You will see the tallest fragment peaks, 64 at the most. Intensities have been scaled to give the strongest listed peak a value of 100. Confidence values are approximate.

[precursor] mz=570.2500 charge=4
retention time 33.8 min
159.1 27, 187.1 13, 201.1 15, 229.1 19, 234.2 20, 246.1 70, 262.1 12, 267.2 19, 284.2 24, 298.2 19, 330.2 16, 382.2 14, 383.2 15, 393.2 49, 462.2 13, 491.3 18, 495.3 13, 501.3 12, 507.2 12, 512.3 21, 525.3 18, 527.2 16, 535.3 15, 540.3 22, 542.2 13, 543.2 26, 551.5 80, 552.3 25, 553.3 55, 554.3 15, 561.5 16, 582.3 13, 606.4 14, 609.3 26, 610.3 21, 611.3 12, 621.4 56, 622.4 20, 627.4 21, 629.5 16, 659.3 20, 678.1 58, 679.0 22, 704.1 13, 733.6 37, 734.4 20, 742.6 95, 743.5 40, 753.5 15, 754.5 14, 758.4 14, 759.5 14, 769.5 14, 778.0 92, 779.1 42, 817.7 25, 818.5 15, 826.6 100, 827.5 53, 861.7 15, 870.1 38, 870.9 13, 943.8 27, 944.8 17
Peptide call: MNFFSPAEICDNM[Oxidation]VKGCNNK
Probability correct: 99%
Chemical formula: C95H148N26O31S4 | Mass error: +1.0 ppm | Matched intensity: 44% | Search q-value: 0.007 | Order not fixed by the main ion series: M1-N2, C10-K15, G16-K20
Matched peaks: [(229.1, "b2-NH3"), (246.1, "b2"), (393.2, "b3"), (512.3, "y9^2+ or a4"), (535.3, "y5"), (540.3, "b4"), (551.5, "y15^3+"), (609.3, "b5-H2O"), (621.4, "y11^2+"), (627.4, "b5"), (678.1, "y12^2+"), (742.6, "y13^2+"), (778.0, "y14^2+"), (826.6, "y15^2+"), (870.1, "y16^2+")]

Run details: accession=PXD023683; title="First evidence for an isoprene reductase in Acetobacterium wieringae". Recorded for this sample: organism: enrichment culture (Acetobacterium wieringae and Comamonas sp.); material: cells; medium: H2/bicarbonate minimal medium; treatment: isoprene; time: 10 days. The enzyme used for digestion was trypsin. Data were collected with HCD fragmentation on Orbitrap Fusion Lumos. Fragment m/z values are accurate only to about 0.5.